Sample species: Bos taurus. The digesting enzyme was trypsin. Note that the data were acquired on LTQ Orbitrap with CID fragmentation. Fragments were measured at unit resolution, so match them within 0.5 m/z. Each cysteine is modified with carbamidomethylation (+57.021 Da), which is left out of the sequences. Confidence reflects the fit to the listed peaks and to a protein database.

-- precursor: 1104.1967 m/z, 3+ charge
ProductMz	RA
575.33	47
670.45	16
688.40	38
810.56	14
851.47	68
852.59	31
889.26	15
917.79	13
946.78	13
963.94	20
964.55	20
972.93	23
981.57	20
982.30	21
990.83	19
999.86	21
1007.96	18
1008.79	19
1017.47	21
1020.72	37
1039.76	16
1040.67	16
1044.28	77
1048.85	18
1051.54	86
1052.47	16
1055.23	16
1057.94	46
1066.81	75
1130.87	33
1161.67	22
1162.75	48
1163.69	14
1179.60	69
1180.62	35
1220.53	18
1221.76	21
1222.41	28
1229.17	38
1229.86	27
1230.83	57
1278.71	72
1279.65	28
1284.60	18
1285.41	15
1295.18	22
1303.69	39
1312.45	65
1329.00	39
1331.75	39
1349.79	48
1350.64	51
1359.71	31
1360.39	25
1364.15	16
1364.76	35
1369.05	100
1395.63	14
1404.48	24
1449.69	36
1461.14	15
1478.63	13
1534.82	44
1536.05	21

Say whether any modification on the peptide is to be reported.
Modifications to report: none.

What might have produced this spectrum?
* AEVNGLAAQGKYEGSGEDGGAAVQSLYIANHAY | 99%

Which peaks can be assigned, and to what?
575.33: y5, 688.40: y6, 851.47: y7, 964.55: y8, 1051.54: y9, 1179.60: y10, 1278.71: y11, 1349.79: y12, 1534.82: y15, 990.83: y20²⁺, 1055.23: y21²⁺, 1229.17: y24²⁺, 1329.00: y26²⁺, 1364.15: y27²⁺, 1449.69: y29²⁺, 1331.75: b13, 889.26: b18²⁺, 917.79: b19²⁺, 1066.81: b23²⁺, 1130.87: b24²⁺, 1230.83: b26²⁺, 1312.45: b27²⁺, 1369.05: b28²⁺, 1404.48: b29²⁺, 1461.14: b30²⁺, 1044.28: b32³⁺, 670.45: y6-H2O, 1161.67: y10-H2O, 1007.96: b22-H2O²⁺, 1221.76: b26-H2O²⁺, 981.57: b21²⁺ or y20-H2O²⁺, 852.59: y7 iso1, 1052.47: y9 iso1, 1180.62: y10 iso1, 1279.65: y11 iso1